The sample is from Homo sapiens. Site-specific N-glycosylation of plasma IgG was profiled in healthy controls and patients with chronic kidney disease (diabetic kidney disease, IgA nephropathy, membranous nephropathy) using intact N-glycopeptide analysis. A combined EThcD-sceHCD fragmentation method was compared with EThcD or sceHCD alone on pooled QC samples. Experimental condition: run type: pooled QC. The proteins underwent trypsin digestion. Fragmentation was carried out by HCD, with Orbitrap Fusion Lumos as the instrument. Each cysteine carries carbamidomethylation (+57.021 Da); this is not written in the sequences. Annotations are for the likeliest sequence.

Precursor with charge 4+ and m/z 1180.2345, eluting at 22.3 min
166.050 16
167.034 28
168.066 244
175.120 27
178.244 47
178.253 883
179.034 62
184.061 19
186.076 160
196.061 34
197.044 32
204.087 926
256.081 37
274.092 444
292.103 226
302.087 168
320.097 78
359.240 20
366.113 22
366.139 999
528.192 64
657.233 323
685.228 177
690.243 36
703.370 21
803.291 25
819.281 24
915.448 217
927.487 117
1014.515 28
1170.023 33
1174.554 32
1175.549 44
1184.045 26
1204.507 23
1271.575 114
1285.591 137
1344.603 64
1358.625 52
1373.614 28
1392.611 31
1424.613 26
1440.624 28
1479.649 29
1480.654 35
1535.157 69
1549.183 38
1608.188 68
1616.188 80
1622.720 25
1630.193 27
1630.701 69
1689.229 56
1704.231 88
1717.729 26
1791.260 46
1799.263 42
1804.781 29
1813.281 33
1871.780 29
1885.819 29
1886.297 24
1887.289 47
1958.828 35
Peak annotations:
- 366.139: HexHexNAc oxonium
- 204.087: HexNAc oxonium
- 168.066: HexNAc-2H2O oxonium
- 915.448: y8
- 186.076: HexNAc-H2O oxonium
- 1271.575: Y1++
- 1616.188: Y5++
- 1535.157: Y4++
- 1344.603: Y1+Fuc++
- 528.192: Hex2HexNAc oxonium
- 1175.549: y10 13C
- 1480.654: y13 13C
- 1170.023: Y0++
- 1174.554: y10
- 1392.611: y12
- 1479.649: y13
- 1014.515: y9
- 175.120: y1
- 1424.613: b13
- 703.370: y6
- 359.240: y3
Potential peptides:
1. GLTFQQNASSMCVPDQDTAIR plus an N-glycan near 2378 Da; its composition is open, taking the precursor as the M+1 isotope peak: 90%